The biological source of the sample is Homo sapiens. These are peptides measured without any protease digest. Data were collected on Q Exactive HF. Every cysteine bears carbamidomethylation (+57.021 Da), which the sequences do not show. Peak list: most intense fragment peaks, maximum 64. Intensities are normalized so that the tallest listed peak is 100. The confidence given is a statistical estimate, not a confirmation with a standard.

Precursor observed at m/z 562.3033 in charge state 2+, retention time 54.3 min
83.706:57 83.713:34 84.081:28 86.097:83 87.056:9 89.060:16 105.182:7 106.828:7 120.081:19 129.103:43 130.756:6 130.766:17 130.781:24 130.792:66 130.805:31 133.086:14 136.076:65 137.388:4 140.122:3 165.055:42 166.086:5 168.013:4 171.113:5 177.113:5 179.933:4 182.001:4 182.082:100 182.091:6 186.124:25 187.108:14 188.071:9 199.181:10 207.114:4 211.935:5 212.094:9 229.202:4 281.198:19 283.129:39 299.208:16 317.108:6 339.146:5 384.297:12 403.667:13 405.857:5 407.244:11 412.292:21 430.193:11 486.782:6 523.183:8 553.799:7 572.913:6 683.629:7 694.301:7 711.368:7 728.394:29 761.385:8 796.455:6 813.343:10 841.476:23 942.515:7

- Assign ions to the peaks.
  182.082 y1+ +Y
283.129 y2+ +T
186.124 b2+ +GK
299.208 b3+ +I
412.292 b4+ +I
728.394 b7+ +SDN
841.476 b8+ +L
694.301 y6-H2O+
281.198 b3-H2O+
711.368 b7-NH3+
384.297 a4+
317.108 SDN internal
430.193 ISDN internal
84.081 imm. K-NH3
86.097 imm. L/I
87.056 imm. N
136.076 imm. Y

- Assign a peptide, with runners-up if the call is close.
  GKIISDNLTY 0.99

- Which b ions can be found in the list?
  b2, b3, b4, b7 and b8.

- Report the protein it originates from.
  Nucleolar protein 58 (NOP58, Q9Y2X3), residues 195 to 204.